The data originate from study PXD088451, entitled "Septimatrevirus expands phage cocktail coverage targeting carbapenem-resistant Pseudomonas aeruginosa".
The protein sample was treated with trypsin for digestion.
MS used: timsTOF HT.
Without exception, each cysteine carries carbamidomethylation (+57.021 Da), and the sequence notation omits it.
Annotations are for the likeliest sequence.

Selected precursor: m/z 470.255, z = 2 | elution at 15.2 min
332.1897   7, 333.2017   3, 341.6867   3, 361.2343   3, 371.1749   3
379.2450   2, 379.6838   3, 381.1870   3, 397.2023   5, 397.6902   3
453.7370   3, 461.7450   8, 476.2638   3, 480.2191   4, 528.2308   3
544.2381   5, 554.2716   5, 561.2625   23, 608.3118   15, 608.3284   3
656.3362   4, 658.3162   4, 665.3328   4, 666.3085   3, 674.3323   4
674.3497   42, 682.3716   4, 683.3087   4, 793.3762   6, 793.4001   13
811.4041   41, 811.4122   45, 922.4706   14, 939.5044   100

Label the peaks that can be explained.
332.1897 → y3 +GQK
561.2625 → y5 +ND
674.3497 → y6 +L
811.4041 → y7 +H
379.2450 → b3 +KHL
608.3118 → b5 +ND
665.3328 → b6 +G
793.4001 → b7 +Q
397.2023 → b7++
544.2381 → y5-NH3
656.3362 → y6-H2O
397.6902 → y7-NH3++
361.2343 → b3-H2O
476.2638 → b4-NH3
461.7450 → precursor-NH3++
939.5044 → precursor
480.2191 → internal HLND

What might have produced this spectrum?
1. KHLNDGQK - 0.99

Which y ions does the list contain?
y3, y5, y6 and y7.